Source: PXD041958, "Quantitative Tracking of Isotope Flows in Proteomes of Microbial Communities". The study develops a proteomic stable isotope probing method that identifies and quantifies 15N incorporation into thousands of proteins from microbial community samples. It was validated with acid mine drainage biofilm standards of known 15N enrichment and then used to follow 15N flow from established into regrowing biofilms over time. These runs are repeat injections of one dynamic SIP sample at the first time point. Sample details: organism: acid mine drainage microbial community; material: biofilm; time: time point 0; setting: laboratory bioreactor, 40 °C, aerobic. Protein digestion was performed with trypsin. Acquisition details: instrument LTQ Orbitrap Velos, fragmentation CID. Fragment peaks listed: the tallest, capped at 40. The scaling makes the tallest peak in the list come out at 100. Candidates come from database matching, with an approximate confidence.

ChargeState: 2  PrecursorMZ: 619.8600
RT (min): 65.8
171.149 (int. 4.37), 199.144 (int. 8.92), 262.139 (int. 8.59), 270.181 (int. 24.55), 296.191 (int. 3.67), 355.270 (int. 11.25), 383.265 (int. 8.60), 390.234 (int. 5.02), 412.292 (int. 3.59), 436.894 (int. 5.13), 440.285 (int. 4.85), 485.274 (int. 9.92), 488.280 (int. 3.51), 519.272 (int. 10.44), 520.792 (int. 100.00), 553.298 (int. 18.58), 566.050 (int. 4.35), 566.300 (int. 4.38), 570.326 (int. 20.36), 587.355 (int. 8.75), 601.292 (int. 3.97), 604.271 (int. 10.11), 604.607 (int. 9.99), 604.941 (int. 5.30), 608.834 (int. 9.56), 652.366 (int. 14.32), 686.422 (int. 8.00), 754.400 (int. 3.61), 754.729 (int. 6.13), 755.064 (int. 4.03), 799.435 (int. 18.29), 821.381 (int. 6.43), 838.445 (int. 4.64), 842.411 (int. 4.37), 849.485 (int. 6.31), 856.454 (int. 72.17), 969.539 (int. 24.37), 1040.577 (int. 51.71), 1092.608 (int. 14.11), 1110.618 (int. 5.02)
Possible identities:
- VVALGFVYKDK: 99%
PTMs: none
Error: -1.3 ppm
Cleavages seen: 10 of 10
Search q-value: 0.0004
Matched peaks: 171.149 -> a2, 199.144 -> b2, 262.139 -> y2, 270.181 -> b3, 355.270 -> a4, 383.265 -> b4, 390.234 -> y3, 412.292 -> a5, 440.285 -> b5, 485.274 -> y8^2, 520.792 -> y9^2, 553.298 -> y4, 570.326 -> y10^2, 587.355 -> b6, 652.366 -> y5, 686.422 -> b7, 799.435 -> y6, 838.445 -> y7-H2O, 849.485 -> b8, 856.454 -> y7, 969.539 -> y8, 1040.577 -> y9, 1092.608 -> b10